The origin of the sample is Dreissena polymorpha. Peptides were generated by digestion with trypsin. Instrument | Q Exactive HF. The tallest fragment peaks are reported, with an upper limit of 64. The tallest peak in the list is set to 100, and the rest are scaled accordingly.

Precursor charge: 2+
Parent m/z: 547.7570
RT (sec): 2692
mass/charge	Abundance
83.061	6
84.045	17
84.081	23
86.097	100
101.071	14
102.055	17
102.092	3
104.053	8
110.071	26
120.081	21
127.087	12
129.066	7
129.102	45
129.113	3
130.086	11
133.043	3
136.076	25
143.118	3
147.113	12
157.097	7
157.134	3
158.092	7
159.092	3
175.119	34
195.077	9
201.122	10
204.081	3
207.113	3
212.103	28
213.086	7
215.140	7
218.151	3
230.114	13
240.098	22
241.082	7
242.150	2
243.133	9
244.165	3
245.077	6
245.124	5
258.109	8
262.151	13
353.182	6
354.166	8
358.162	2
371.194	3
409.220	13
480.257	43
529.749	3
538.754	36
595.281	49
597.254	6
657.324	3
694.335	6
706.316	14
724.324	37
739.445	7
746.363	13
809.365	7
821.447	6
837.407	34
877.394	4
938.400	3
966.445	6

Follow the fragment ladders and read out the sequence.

With a charge of 2+, the precursor at m/z 547.7570 amounts to 1093.499 Da as a neutral molecule.

Starting from water plus a proton (19.018), the y series reads from the C-terminus:
y1 175.119: +156.101 = R
y2 262.151: +87.032 = S
y3 409.220: +147.069 = F
y4 480.257: +71.037 = A
y5 595.281: +115.024 = D
y6 724.324: +129.043 = E
y7 837.407: +113.083 = L/I
y8 966.445: +129.038 = E
Delta (MH+ - last y): 128.06 = Q

b series | from N-terminus | start H+ (1.007):
b2 258.109: +257.102 = tentatively A + W, or C(+57.02) + P, or E + Q, order unknown
b3 371.194: +113.085 = L/I

Match = QELEDAFSR, mass (calc.) = 1093.504 Da. The ladders do not distinguish L from I.

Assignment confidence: high, 99%
Marked peaks: 84.045 [imm E-H2O] | 86.097 [imm L/I] | 101.071 [a1] | 102.055 [imm E] | 120.081 [imm F] | 129.113 [imm R] | 158.092 [y1-NH3] | 175.119 [y1] | 215.140 [int. EL-CO] | 230.114 [a2] | 240.098 [b2-H2O] | 241.082 [b2-NH3] | 243.133 [int. EL] | 245.077 [int. ED] | 245.124 [y2-NH3] | 258.109 [b2] | 262.151 [y2] | 353.182 [b3-H2O] | 354.166 [b3-NH3] | 358.162 [int. LED] | 371.194 [b3] | 409.220 [y3] | 480.257 [y4] | 538.754 [prec-H2O 2+] | 595.281 [y5] | 597.254 [b5-H2O] | 706.316 [y6-H2O] | 724.324 [y6] | 837.407 [y7] | 966.445 [y8]